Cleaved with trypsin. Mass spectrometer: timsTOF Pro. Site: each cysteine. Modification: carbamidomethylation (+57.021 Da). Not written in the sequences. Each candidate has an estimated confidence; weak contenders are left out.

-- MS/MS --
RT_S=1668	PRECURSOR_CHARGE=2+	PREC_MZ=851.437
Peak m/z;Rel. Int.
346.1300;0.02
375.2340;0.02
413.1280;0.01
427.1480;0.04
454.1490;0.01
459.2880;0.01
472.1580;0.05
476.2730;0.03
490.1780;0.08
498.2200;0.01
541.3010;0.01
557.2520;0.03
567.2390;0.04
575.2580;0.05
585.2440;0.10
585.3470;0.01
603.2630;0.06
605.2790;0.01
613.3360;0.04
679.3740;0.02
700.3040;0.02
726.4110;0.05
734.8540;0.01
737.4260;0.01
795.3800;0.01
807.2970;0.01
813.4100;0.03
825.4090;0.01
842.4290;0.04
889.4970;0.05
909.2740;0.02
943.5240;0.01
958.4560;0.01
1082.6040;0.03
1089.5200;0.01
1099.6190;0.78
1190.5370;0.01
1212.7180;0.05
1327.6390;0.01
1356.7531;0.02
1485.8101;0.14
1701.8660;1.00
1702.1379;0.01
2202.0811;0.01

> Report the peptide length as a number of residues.
Number of residues: 15.

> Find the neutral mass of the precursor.
First m/z − 1.00728, then × 2: 1700.859 Da.

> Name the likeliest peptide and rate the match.
SEEGSIPLYIHTVTR (confidence 99%)

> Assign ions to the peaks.
b3 (346.13), y3 (375.23), b5-18 (472.16), b5 (490.18), y9-18^2+ (541.30), b6-18 (585.24), b6 (603.26), y5 (613.34), b7 (700.30), b8-18 (795.38), b8 (813.41), parent-18^2+ (842.43), y7 (889.50), b9-18 (958.46), y9-17 (1082.60), y9 (1099.62), y10 (1212.72), b12 (1327.64), y12 (1356.75), y13 (1485.81)